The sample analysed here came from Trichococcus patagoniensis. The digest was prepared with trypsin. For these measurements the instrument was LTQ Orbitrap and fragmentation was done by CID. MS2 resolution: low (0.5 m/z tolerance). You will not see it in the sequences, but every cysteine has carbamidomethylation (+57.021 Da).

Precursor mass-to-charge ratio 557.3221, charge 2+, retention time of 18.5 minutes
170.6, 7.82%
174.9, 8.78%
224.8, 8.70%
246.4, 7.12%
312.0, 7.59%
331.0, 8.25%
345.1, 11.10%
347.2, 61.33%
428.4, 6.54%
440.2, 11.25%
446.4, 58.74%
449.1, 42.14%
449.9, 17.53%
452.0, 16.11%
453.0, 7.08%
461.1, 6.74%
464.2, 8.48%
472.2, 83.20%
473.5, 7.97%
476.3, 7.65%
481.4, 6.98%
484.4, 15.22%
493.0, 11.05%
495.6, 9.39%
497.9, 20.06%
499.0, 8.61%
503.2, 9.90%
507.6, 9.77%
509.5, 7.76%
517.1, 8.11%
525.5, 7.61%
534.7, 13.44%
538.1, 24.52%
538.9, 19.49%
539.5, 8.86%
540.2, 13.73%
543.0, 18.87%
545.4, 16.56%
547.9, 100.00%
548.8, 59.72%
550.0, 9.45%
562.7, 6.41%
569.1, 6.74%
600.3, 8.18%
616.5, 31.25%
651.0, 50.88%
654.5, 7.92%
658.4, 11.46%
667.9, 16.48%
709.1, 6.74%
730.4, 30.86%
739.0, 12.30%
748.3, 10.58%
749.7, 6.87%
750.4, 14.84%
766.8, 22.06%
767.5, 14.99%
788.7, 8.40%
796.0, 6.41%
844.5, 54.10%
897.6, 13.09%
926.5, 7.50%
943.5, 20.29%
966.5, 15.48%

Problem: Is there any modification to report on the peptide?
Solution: The answer is no.

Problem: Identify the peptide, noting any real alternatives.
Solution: VAVNNGIVTAR (99%)

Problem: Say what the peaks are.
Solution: 246.4 is y_2, 347.2 is y_3, 446.4 is y_4, 472.2 is y_9++, 547.9 is precursor-H2O++, 616.5 is y_6, 730.4 is y_7, 750.4 is b_8-NH3, 767.5 is b_8, 844.5 is y_8, 926.5 is y_9-NH3, 943.5 is y_9

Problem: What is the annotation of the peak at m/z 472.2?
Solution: Identity of m/z 472.2: y_9++ - the last 9 residues (VNNGIVTAR), charge 2+.

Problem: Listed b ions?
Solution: b8.

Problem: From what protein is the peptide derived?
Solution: CRISPR-associated endonuclease Cas9 (cas9, A0A2T5IHJ9), residues 696 to 706.